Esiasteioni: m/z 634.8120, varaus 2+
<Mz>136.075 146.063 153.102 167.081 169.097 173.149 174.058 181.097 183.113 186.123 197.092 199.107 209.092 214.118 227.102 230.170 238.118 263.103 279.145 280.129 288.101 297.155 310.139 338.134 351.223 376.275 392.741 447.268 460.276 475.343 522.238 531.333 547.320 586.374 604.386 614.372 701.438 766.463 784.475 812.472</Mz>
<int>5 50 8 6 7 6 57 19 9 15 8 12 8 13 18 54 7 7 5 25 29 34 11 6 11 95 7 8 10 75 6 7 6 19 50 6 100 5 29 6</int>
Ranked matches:
#1 (ac)-MNVT(ph)PEVK(tmt) [0.99]
Elemental formula: C49[13C]4H91N11[15N]O19PS; Error: +0.6 ppm; Intensity explained: 75%; Observed mass: 1267.609 Da; Residues the ladder does not order: V3-T4
Identified fragments:
- 146.06: a1
- 174.06: b1
- 186.12: internal NV-CO
- 199.11: internal PE-CO
- 209.09: internal PE-H2O
- 214.12: internal NV
- 227.10: internal PE
- 230.17: whole tag
- 288.10: b2
- 351.22: y4 2+
- 376.28: y1
- 392.74: y5-H3PO4 2+
- 475.34: y2
- 586.37: y3-H2O
- 604.39: y3
- 701.44: y4
- 784.48: y5-H3PO4

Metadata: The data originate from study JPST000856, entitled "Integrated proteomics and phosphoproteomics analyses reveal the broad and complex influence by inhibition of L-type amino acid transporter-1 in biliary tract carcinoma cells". Sample origin: Homo sapiens. The sample: strain: HuCCT1; material: biliary tract cancer cells; extract: IMAC phosphopeptide enrichment. The protease used was trypsin. These spectra were measured on Q Exactive.